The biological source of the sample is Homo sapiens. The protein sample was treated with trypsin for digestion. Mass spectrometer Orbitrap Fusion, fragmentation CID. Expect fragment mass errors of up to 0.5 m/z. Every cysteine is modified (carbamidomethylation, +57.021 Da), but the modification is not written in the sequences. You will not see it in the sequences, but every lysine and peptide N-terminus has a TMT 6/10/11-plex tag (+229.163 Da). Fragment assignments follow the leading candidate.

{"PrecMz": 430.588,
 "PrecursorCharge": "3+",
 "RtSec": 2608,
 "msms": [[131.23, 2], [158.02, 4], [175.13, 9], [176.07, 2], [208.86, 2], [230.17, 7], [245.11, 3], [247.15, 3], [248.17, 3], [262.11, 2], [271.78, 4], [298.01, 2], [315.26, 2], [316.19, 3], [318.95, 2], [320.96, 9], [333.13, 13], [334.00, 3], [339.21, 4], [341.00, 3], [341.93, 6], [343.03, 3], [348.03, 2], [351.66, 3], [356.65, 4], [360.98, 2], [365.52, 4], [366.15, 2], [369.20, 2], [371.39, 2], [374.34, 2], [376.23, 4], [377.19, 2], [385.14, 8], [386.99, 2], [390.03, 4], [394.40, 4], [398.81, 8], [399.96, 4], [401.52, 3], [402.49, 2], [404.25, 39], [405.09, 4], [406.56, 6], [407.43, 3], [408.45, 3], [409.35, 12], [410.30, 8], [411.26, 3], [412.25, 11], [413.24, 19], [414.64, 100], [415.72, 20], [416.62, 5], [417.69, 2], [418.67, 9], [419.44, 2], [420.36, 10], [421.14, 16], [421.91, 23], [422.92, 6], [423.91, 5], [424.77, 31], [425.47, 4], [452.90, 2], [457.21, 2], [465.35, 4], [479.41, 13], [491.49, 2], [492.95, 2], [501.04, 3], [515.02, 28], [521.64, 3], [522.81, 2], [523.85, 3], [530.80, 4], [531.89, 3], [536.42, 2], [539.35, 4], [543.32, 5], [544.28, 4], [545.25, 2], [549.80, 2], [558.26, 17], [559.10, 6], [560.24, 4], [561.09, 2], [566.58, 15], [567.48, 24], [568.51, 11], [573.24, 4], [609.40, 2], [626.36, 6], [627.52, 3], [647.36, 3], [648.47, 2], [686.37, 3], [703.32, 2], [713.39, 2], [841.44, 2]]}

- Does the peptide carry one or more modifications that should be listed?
  No reportable modification.

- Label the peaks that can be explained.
  y1	175.13
y2	262.11
y3	333.13
y6	647.36
b7++	479.41
b8++	515.02
b9++	558.26
b6-H2O++ or b6-NH3++	421.14
parent-H2O+++	424.77

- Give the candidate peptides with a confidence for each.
  RLGSSQVASR 0.95